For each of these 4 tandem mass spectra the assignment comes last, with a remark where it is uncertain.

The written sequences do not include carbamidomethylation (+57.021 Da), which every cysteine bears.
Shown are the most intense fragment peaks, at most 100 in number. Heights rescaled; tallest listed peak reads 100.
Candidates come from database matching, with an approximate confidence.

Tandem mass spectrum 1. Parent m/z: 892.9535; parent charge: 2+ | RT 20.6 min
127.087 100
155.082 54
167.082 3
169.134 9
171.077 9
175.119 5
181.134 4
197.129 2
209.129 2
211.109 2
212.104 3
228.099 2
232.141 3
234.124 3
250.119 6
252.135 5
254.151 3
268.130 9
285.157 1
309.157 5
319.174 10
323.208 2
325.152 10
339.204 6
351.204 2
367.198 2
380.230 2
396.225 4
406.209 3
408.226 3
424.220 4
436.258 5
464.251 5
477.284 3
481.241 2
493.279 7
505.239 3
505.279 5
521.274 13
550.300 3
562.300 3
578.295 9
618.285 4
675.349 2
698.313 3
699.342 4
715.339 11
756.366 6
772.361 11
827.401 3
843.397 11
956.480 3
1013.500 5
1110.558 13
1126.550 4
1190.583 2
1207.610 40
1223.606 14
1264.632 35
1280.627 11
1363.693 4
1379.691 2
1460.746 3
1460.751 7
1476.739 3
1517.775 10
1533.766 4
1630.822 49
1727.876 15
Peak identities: y1 at 175.12, y2 at 232.14, y3 at 319.17, y5 at 505.24, y6 at 618.29, y7 at 715.34, y8 at 772.36, y9 at 843.40, y10 at 956.48, y11 at 1013.50, y12 at 1110.56, y13 at 1207.61, y14 at 1264.63, y15 at 1363.69, y16 at 1460.75, y17 at 1517.78, y18 at 1630.82, y19 at 1727.88, b2 at 155.08, b3 at 268.13, b4 at 325.15, b6 at 521.27, b7 at 578.30, b8 at 675.35, y7-NH3 at 698.31, y13-NH3 at 1190.58, b3-H2O at 250.12, a2 at 127.09, a6 at 493.28, a7 at 550.30, internal-PV-CO at 169.13, internal-P[Oxidation]G at 171.08, internal-PV at 197.13, internal-PP[Oxidation] at 211.11, internal-GPP at 252.14, internal-GPV at 254.15, internal-GPPG at 309.16, internal-PGLA at 339.20, internal-PVGP at 351.20, internal-P[Oxidation]GPV at 367.20, internal-PGLAG at 396.23, internal-P[Oxidation]GPVG at 424.22, internal-PPGLA at 436.26, internal-PP[Oxidation]GPV at 464.25, internal-PVGPPG at 505.28
Peptide call: GPP[Oxidation]GPVGPPGLAGPP[Oxidation]GESGR
How sure: 70%

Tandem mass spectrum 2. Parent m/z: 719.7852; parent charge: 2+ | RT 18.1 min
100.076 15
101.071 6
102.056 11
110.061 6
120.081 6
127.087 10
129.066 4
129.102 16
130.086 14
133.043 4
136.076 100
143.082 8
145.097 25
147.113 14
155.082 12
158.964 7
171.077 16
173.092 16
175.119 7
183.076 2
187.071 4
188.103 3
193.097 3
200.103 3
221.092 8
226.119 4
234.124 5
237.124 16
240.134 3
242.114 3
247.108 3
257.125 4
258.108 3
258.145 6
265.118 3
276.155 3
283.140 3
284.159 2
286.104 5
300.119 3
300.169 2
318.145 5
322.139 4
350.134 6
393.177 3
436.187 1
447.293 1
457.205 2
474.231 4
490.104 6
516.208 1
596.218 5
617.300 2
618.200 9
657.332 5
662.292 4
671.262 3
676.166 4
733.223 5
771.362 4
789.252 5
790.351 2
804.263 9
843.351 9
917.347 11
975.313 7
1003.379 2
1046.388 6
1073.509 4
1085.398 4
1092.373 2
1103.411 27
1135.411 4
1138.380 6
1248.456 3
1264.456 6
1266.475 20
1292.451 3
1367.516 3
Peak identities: y1 at 147.11, y2 at 276.16, y3 at 436.19, y4 at 596.22, y5 at 733.22, y6 at 804.26, y7 at 917.35, y8 at 1046.39, y9 at 1103.41, y10 at 1266.48, y11 at 1367.52, b2 at 173.09, b4 at 393.18, b8 at 843.35, b9 at 1003.38, b11 at 1292.45, y1-H2O at 129.10, y1-NH3 at 130.09, y2-H2O at 258.15, y9-H2O at 1085.40, y10-H2O at 1248.46, b2-H2O at 155.08, b3-H2O at 318.15, a2 at 145.10, a11 at 1264.46, internal-GE at 187.07, internal-YG-CO at 193.10, internal-YG at 221.09, internal-TY-CO at 237.12, internal-TY-H2O at 247.11, internal-TY at 265.12, internal-TYG at 322.14, internal-YGE at 350.13, immonium E at 102.06, immonium C(cam) at 133.04, immonium Y at 136.08
Peptide call: ATYGELADCCEK, carrying a sodium ion in place of a proton (+21.982 Da) at an undetermined site
How sure: 90%

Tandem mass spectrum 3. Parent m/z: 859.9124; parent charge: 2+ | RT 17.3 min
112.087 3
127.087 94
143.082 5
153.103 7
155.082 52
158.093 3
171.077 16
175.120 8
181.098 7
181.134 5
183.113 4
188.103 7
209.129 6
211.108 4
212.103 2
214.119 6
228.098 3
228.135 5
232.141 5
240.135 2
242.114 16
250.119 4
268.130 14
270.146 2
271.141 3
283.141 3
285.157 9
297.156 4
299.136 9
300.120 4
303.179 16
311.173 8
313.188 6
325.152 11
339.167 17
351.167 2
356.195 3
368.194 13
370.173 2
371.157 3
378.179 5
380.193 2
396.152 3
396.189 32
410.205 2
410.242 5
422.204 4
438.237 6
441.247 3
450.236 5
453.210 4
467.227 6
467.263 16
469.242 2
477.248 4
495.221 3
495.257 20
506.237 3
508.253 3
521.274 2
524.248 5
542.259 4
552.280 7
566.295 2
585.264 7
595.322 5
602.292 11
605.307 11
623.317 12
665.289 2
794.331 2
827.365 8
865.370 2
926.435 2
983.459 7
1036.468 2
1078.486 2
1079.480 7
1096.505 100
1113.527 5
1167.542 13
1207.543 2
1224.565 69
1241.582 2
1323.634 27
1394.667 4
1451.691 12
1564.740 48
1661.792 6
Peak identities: y1 at 175.12, y5 at 623.32, y15 at 1564.74, y16 at 1661.79, b2 at 155.08, b3 at 212.10, b4 at 299.14, b5 at 370.17, b12 at 1096.51, y1-NH3 at 158.09, y2-NH3 at 271.14, y5-H2O at 605.31, y11-NH3++ at 602.29, b12-H2O at 1078.49, b12-NH3 at 1079.48, a2 at 127.09, internal-PGS at 242.11, immonium R-NH3 at 112.09
Peptide call: GPGSAEPRTGGETFSP[Oxidation]R
How sure: 40%

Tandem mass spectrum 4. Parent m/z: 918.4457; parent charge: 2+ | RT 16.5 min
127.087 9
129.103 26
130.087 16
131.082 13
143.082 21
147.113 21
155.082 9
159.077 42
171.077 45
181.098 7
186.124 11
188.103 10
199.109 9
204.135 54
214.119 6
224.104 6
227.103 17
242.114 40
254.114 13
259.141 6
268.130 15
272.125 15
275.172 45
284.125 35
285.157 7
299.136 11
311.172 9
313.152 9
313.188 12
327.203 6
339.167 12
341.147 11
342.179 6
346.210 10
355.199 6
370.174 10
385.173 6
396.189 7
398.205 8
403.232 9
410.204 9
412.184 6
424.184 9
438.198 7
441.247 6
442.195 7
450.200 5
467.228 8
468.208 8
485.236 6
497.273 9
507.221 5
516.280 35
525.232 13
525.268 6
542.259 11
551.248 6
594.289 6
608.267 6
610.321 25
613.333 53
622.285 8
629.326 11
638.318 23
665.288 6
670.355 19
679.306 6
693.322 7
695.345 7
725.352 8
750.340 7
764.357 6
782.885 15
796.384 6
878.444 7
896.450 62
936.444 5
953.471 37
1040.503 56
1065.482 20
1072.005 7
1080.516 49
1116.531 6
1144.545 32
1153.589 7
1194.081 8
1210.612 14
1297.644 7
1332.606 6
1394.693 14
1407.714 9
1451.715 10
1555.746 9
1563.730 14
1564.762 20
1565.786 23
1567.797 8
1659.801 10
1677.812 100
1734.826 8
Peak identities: y1 at 147.11, y2 at 204.14, y3 at 275.17, y4 at 346.21, y5 at 403.23, y6 at 516.28, y7 at 613.33, y8 at 670.36, y10 at 896.45, y11 at 953.47, y12 at 1040.50, y13 at 1153.59, y14 at 1210.61, y15 at 1297.64, y16 at 1394.69, y17 at 1451.72, y18 at 1564.76, y18++ at 782.89, y19 at 1677.81, y20 at 1734.83, b2 at 159.08, b3 at 272.13, b4 at 385.17, b5 at 442.20, b9 at 796.38, y1-H2O at 129.10, y1-NH3 at 130.09, y2-H2O at 186.12, y11-NH3 at 936.44, y19-H2O at 1659.80, b3-H2O at 254.11, b5-H2O at 424.18, b7-H2O at 608.27, b8-H2O at 665.29, a2 at 131.08, internal-GP-CO at 127.09, internal-AA at 143.08, internal-GP at 155.08, internal-GP[Oxidation] at 171.08, internal-P[Oxidation]P[Oxidation]-CO at 199.11, internal-GPS-H2O at 224.10, internal-P[Oxidation]P[Oxidation] at 227.10, internal-GPS at 242.11, internal-P[Oxidation]GP at 268.13, internal-GP[Oxidation]P[Oxidation] at 284.13, internal-GPSG at 299.14, internal-P[Oxidation]GAA at 313.15, internal-PP[Oxidation]GA at 339.17, internal-GP[Oxidation]P[Oxidation]G at 341.15, internal-PSGI at 355.20, internal-P[Oxidation]GAAG at 370.17, internal-PP[Oxidation]GAA at 410.20, internal-P[Oxidation]GPSG at 412.18, internal-P[Oxidation]GPP[Oxidation]G at 438.20, internal-PP[Oxidation]GAAG at 467.23, internal-P[Oxidation]P[Oxidation]GPS at 468.21, internal-P[Oxidation]P[Oxidation]GPSG at 525.23, internal-P[Oxidation]GPSGI at 525.27, internal-P[Oxidation]P[Oxidation]GPP[Oxidation]G at 551.25
Peptide call: TGP[Oxidation]P[Oxidation]GPSGISGP[Oxidation]P[Oxidation]GPP[Oxidation]GAAGK
How sure: 75%

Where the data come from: The sample was prepared from Equus caballus. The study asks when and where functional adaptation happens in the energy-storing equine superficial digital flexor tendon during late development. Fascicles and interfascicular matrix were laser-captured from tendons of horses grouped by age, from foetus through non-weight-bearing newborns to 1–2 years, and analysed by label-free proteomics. The digestion used trypsin. What were the spectra measured on? Q Exactive.